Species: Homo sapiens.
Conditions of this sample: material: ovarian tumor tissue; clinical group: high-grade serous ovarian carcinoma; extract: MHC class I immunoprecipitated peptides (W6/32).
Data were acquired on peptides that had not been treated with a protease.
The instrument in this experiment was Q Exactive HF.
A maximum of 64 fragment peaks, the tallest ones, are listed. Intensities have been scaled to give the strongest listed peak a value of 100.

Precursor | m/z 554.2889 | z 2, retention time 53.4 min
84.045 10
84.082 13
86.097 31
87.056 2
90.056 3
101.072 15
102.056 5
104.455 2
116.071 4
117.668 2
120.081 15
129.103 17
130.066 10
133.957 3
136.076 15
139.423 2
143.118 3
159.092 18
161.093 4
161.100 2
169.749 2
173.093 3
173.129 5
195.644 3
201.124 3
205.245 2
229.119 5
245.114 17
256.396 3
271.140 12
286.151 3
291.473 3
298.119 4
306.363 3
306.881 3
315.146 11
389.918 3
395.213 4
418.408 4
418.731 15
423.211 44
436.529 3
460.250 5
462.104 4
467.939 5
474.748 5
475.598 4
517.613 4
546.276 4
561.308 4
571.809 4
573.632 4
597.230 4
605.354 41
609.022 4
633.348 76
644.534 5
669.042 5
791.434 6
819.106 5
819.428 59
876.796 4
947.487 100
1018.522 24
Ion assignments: 947.487: b7+, 633.348: b5+, 819.428: b6+, 423.211: b3+, 605.354: a5+, 86.097: imm(L/I), 1018.522: b8+, 159.092: imm(W), 101.072: imm(Q), 271.140: y3-H2O+, 315.146: int. WQ, 84.045: imm(E-H2O), 791.434: a6+, 102.056: imm(E), 161.093: y2+, 395.213: a3+, 90.056: y1+, 286.151: b2+
Best match: REHPLWQAA
Reliability: 99%
Modifications: none
Formula: C50H74N16O13
Mass error: +1.0 ppm
Intensity explained: 66%
Cleavages seen: 6 of 8
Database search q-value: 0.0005
Protein's organism: Homo sapiens
Observed mass: 1106.563 Da